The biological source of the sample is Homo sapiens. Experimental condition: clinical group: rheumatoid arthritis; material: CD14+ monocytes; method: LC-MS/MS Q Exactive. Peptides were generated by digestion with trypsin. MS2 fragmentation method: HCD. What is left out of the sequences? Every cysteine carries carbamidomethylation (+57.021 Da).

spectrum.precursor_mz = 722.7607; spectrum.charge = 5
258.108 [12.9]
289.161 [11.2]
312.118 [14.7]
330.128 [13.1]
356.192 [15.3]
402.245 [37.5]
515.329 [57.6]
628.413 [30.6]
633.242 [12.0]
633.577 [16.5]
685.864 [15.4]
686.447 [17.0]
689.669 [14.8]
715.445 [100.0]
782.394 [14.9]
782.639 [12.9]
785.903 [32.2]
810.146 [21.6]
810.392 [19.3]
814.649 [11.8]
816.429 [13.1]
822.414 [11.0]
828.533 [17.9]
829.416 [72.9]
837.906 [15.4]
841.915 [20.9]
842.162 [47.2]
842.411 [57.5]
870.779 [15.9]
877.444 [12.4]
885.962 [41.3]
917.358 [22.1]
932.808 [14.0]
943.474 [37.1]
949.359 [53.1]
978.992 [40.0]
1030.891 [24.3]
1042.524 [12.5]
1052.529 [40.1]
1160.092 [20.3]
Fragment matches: 685.86 -> y(12)(2+), 785.90 -> y(14)(2+), 829.42 -> y(15)(2+), 885.96 -> y(16)(2+), 943.47 -> y(17)(2+), 978.99 -> y(18)(2+), 1052.53 -> y(19)(2+), 1160.09 -> y(21)(2+), 816.43 -> y(22)(3+), 870.78 -> y(23)(3+), 932.81 -> y(24)(3+), 1042.52 -> y(27)(3+), 356.19 -> b(3), 877.44 -> y(16)-NH3(2+), 312.12 -> int EAE-H2O, 330.13 -> int EAE
Candidate sequences:
1. NLQEAEEWYKSKFADLSEAANRNNDALRQAK: 0.90
Elemental formula: C155H241N47O53
Precursor mass error: +1.8 ppm
Protein: Vimentin (VIM, P08670)
Order not fixed by the main ion series: N1-Q3, A5-E7, S11-K12, E18-A19, A20-K31